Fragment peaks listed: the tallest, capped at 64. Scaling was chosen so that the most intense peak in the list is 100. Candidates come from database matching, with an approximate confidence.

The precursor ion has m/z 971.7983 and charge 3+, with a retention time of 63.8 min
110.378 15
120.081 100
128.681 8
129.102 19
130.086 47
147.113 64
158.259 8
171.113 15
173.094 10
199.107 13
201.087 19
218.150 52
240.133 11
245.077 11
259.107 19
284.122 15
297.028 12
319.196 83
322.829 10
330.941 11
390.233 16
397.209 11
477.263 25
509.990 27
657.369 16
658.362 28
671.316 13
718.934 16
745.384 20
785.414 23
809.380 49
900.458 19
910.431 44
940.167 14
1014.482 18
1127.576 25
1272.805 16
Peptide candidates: {"PEGLFLQDNIVAEFSVDETGQM(ox)SATAK": "99%"}
Explained intensity: 77%
Protein match: Retinol-binding protein 4 (RBP4, P02753)
Species: Homo sapiens
Residues whose order the peaks leave open: P1-G3, F5-L6, V11-E18, G20-M22
Labelled peaks:
imm. F: 120.08
y1-H2O: 129.10
y1-NH3: 130.09
y1: 147.11
int(GL): 171.11
int(AT): 173.09
a2: 199.11
int(AE): 201.09
y2: 218.15
int(DE): 245.08
b3: 284.12
y3: 319.20
y4: 390.23
b4: 397.21
y5: 477.26
b6: 657.37
y8-CH4SO: 745.38
b7: 785.41
y8: 809.38
b8: 900.46
y9: 910.43
b9: 1014.48
b10: 1127.58

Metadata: Organism: Homo sapiens. Fragment ions were generated by HCD.